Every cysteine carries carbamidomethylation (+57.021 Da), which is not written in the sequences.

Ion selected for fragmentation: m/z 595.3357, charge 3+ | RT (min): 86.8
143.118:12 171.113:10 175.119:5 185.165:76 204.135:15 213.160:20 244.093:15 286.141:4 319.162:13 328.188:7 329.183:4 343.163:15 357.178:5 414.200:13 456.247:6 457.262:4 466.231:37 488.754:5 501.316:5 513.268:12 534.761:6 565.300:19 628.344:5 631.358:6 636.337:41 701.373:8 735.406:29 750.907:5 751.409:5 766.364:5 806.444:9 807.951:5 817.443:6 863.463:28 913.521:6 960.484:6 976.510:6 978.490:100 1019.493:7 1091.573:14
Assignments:
m/z 143.12: a2
m/z 171.11: b2
m/z 628.34: y12-18^2
m/z 701.37: y14^2
m/z 750.91: y15^2
m/z 751.41: y15^2 iso1
Likeliest peptide: VALVAGDRDIEAGTVAVK
Confidence in the match: tentative, 60%
Other candidates: other - tentative, 40%
Measured neutral mass: 1782.985 Da
Probable second peptide in the scan: VLDGAVAVFDGK, charge 2, m/z 595.83; its peaks: y2 204.14, b2 213.16, y3 319.16, b3 328.19, b5 456.25, y4 466.23, y5 565.30, y6 636.34, y7 735.41, y8 806.44, y9 863.46, y10 978.49, y11 1091.57

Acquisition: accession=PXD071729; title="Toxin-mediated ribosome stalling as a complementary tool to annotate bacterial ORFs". Material from Mycobacterium tuberculosis H37Rv was analysed. Enzymatic digestion was performed using trypsin. The instrument used was Orbitrap Eclipse.